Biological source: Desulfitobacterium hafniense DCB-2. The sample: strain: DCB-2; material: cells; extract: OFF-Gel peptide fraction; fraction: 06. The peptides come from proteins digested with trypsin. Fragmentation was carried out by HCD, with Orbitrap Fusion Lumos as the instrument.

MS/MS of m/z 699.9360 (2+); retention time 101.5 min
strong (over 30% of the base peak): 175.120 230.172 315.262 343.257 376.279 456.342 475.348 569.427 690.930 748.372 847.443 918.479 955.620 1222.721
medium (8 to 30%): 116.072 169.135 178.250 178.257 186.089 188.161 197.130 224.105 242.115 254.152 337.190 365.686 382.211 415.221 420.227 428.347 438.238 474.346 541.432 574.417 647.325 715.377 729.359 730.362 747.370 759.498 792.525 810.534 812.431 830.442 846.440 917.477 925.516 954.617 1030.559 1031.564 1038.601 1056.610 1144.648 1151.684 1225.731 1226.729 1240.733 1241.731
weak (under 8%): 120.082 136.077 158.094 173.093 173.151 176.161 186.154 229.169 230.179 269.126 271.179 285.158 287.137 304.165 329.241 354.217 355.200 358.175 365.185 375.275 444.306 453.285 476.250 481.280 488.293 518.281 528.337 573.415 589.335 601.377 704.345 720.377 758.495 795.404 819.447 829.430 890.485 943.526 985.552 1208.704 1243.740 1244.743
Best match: [+229.1629]-LLIP[+15.9949]QLTAER [70%]
Precursor neutral mass: 1397.857 Da
Identified fragments:
158.09: y1-NH3
175.12: y1
230.17: intact tag
287.14: y2-NH3
304.17: y2
315.26: a1
343.26: b1
355.20: internal-IP[+15.9949]Q
358.18: y3-NH3
415.22: internal-LTAE
428.35: a2
456.34: b2
476.25: y4
541.43: a3
569.43: b3
589.34: y5
690.93: prec-H2O(2+)
792.53: b5-H2O
810.53: b5
812.43: y7-H2O
830.44: y7
925.52: y8-H2O
943.53: y8
1038.60: y9-H2O
1056.61: y9